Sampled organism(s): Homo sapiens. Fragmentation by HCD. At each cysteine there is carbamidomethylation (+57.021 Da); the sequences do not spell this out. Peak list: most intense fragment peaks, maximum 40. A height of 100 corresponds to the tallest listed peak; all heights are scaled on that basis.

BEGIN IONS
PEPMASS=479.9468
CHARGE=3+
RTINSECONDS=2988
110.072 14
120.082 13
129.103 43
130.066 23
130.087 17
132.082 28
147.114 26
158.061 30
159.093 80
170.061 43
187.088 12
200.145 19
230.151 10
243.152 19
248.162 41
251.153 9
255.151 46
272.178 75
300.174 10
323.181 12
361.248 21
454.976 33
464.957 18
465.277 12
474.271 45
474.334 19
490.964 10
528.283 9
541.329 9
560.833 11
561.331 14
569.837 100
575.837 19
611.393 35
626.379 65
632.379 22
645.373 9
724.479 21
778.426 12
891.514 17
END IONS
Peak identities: 110.072 (Imm-H) | 129.103 (y1-H2O) | 130.087 (y1-NH3) | 147.114 (y1) | 159.093 (Imm-W) | 230.151 (y2-H2O) | 248.162 (y2) | 251.153 (internal-IH) | 272.178 (a2) | 300.174 (b2) | 361.248 (y3) | 474.271 (precursor-NH3^3+) | 474.334 (y4) | 541.329 (y9^2+) | 560.833 (y10-H2O^2+) | 561.331 (y10-H2O^2+ 13C) | 569.837 (y10^2+) | 611.393 (y5) | 626.379 (y11^2+) | 724.479 (y6)
First choice: WLGNDKIHLLTK
Match probability: 0.99
Modified residues: none
Molecular formula: C67H108N18O17
Error: +3.2 ppm
Source protein: Fibroleukin (FGL2, Q14314)
Protein positions: 283-294
Precursor neutral mass: 1436.819 Da